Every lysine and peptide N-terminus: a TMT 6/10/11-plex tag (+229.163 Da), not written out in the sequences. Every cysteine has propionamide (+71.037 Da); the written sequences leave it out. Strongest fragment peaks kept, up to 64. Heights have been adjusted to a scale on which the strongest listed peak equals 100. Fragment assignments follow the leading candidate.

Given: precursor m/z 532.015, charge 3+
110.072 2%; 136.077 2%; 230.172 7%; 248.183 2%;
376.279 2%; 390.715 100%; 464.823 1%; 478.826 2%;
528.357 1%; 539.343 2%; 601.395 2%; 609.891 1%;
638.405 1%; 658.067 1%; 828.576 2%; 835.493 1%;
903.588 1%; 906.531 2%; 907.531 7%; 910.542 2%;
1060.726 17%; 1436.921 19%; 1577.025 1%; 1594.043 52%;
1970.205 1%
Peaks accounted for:
ion	m/z
y1 +K	376.279
y2 +Y	539.343
y3 +V	638.405
b3 +KLQ	828.576
b4²⁺ +Q	478.826
b5²⁺ +V	528.357
b6²⁺ +Y	609.891
precursor	1594.043
imm(Y)	136.077
whole tag	230.172
Putative IDs: {"KLQQVYK": "highly likely"}
Mods: only the fixed ones; Molecular formula: C66[13C]12H131N14[15N]3O17; Theoretical neutral mass: 1593.0222 Da; Share of listed intensity explained: 32%; Bonds covered: 4 of 6; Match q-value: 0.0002; Protein match: ABC-type oligopeptide transporter ABCB9 (Abcb9, Q9JJ59); Neutral mass: 1593.023 Da; Order not shown by the fragments: K1-Q3

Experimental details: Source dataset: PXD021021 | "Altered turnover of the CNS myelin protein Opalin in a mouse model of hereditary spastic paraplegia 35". Taxonomy: Mus musculus. Sample details: material: brain myelin; mixed conditions: wild type and FA2H knockout at 6, 13 and 17 months. The proteins underwent trypsin digestion. Instrument = LTQ Orbitrap Velos. Fragment peaks have been charge-reduced to 1+ wherever their charge could be determined.